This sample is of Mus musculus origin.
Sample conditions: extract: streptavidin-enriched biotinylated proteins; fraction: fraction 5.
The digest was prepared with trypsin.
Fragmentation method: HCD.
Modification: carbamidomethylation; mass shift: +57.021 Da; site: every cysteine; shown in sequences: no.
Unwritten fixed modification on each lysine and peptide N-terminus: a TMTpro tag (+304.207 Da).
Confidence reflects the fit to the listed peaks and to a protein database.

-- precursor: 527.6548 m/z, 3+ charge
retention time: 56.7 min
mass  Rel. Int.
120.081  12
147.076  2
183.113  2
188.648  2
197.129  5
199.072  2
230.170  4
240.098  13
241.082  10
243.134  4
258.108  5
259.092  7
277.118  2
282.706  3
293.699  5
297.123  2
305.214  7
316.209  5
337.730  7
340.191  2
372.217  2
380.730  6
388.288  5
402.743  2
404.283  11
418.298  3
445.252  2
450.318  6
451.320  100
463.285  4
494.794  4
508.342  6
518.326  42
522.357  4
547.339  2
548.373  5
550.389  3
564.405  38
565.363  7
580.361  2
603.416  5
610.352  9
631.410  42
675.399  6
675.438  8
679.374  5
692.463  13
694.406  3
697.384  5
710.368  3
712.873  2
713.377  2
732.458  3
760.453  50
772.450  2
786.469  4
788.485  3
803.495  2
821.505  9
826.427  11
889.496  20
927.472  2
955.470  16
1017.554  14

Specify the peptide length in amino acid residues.
8 residues long.

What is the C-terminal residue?
That is lysine (K).

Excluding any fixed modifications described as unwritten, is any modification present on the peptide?
No, none to report.

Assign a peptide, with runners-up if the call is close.
VNLEEQLK, probability 99%

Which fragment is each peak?
240.098 [int EQ-H2O]; 241.082 [int EE-H2O]; 243.134 [int LE]; 258.108 [int EQ]; 259.092 [int EE]; 282.706 [y2^2]; 305.214 [whole tag]; 402.743 [y4-NH3^2]; 404.283 [b1]; 451.320 [y1]; 518.326 [b2]; 564.405 [y2]; 603.416 [a3]; 631.410 [b3]; 675.438 [y3-NH3]; 692.463 [y3]; 732.458 [a4]; 760.453 [b4]; 803.495 [y4-H2O]; 821.505 [y4]; 889.496 [b5]; 1017.554 [b6]